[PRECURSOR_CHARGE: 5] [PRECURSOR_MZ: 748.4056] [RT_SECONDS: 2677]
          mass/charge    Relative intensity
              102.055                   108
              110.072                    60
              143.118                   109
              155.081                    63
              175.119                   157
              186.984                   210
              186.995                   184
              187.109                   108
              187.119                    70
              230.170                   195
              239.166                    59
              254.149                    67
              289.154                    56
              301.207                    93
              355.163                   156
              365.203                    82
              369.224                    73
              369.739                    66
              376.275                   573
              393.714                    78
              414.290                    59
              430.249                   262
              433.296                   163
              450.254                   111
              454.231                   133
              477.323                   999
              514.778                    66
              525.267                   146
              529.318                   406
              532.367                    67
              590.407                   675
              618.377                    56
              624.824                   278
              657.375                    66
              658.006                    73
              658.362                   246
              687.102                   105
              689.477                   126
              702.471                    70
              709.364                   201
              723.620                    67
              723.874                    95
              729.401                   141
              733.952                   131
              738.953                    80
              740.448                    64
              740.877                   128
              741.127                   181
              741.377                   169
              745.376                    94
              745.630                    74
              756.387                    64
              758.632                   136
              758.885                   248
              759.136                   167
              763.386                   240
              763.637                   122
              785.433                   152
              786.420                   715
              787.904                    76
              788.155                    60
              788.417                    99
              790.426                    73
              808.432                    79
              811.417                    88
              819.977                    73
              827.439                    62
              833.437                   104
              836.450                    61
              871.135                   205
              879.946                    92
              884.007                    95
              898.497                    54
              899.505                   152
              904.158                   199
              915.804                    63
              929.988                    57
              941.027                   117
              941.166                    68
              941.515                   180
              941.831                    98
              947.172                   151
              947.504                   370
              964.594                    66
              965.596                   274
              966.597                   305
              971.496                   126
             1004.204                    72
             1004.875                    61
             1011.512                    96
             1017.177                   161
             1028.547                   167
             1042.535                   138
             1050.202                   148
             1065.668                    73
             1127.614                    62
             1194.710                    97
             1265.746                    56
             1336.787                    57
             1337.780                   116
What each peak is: 376.275 y(1) +K[TMT6plex] | 477.323 y(2) +T | 239.166 y(2)++ | 590.407 y(3) +L | 689.477 y(4) +V | 733.952 y(9)++ | 819.977 y(11)++ +GD | 884.007 y(12)++ +Q | 941.027 y(13)++ +N | 790.426 y(17)+++ | 833.437 y(18)+++ +E | 871.135 y(19)+++ +I | 904.158 y(20)+++ +V | 947.172 y(21)+++ +E | 414.290 b(2) +[TMT6plex]-LA | 529.318 b(3) +N[Deamidated] | 658.362 b(4) +E | 729.401 b(5) +A | 786.420 b(6) +G | 899.505 b(7) +I | 1028.547 b(8) +E | 1127.614 b(9) +V | 811.417 b(13)++ | 879.946 b(14)++ +H | 658.006 b(16)+++ +VN | 1017.177 b(24)+++ | 1050.202 b(25)+++ +V | 1011.512 b(8)-NH3 | 102.055 imm. E | 110.072 imm. H | 230.170 whole tag | 947.504 y(21)+++ isotope
Best hit: [TMT6plex]-LAN[Deamidated]EAGIEVIEHDHVNQGDK[TMT6plex]DFSAVLTK[TMT6plex]
How sure: secure
Molecular formula: C156[13C]12H268N39[15N]3O53
Bonds covered: 20 of 27
Taxon: Oceanidesulfovibrio marinus
Observed mass: 3736.992 Da

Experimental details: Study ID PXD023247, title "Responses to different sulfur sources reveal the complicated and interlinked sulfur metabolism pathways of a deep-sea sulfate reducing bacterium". The sample was sourced from Oceanidesulfovibrio marinus. The sample: run type: fraction series; strain: CS1; material: cells. Proteins were cut into peptides with trypsin. The peptide ions were fragmented by HCD; the mass spectrometer was Q Exactive Plus.